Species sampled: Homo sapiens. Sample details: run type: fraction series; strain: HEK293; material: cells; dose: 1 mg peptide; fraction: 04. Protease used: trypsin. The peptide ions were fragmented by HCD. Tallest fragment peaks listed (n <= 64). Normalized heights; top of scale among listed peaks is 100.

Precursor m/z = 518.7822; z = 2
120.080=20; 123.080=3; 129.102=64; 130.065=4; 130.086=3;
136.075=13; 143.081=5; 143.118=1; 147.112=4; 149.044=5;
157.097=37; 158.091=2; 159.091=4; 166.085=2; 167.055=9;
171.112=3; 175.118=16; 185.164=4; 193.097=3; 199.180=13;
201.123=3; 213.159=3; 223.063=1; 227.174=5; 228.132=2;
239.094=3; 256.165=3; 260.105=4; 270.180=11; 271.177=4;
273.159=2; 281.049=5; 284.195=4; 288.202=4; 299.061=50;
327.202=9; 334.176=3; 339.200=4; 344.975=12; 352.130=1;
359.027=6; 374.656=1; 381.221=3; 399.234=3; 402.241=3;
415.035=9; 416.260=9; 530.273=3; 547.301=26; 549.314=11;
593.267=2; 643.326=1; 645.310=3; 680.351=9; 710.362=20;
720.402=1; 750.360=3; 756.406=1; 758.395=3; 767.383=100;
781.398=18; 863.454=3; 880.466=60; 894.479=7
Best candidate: (carb)-ILGYMQLR
Reliability: confident
Modifications: carbamylation on the N-terminus
Elemental formula: C46H77N13O12S
Mass error: -3.6 ppm
From protein: NADH-ubiquinone oxidoreductase chain 1 (MT-ND1, P03886)
Residues: 27-34
Protein's organism: Homo sapiens
Precursor neutral mass: 1035.550 Da
Stretches of unproven order: none
Matched peaks: {"129.10": "a1", "136.08": "imm Y", "143.12": "int. LG-CO", "157.10": "b1", "158.09": "y1-NH3", "171.11": "int. LG", "175.12": "y1", "260.11": "int. MQ", "270.18": "b2", "271.18": "y2-NH3", "288.20": "y2", "327.20": "b3", "334.18": "int. LGY", "352.13": "int. GYM", "399.23": "y3-NH3", "416.26": "y3", "530.27": "y4-NH3", "547.30": "y4", "710.36": "y5", "750.36": "y6-NH3", "767.38": "y6", "880.47": "y7"}